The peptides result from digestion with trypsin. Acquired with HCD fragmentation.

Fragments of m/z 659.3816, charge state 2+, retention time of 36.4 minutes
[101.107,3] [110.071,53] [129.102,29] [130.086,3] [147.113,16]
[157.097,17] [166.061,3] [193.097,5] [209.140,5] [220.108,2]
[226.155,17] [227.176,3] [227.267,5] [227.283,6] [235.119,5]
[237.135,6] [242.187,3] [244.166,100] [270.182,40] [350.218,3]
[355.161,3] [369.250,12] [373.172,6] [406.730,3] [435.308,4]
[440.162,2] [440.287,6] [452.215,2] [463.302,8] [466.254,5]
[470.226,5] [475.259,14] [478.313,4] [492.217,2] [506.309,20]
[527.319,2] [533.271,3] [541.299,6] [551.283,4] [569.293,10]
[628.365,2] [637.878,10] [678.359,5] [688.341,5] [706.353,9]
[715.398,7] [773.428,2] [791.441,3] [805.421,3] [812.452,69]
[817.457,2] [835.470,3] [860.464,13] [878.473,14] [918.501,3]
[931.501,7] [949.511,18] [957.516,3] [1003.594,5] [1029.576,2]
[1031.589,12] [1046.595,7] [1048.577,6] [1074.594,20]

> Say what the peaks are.
y1 (147.113), y2 (244.166), y4 (440.287), y5 (527.319), y6 (628.365), y7 (715.398), y8 (812.452), y8(2+) (406.730), y9 (949.511), y9(2+) (475.259), y10 (1048.577), b1 (157.097), b2 (270.182), b3 (369.250), b4 (506.309), b7 (791.441), b8 (878.473), b10 (1074.594), y1-NH3 (130.086), y2-H2O (226.155), y9-H2O (931.501), y9-H2O(2+) (466.254), b7-H2O (773.428), b8-H2O (860.464), b9-H2O (957.516), a1 (129.102), a2 (242.187), a4 (478.313), a10 (1046.595), int(VH-CO) (209.140), int(HP) (235.119), int(VH) (237.135), int(LVH) (350.218), int(PSTS) (373.172), int(PSTSP) (470.226), int(PSTSPV) (569.293), imm. K (101.107), imm. H (110.071)

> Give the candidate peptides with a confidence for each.
(carb)-LLVHPSTSPVPK [0.90]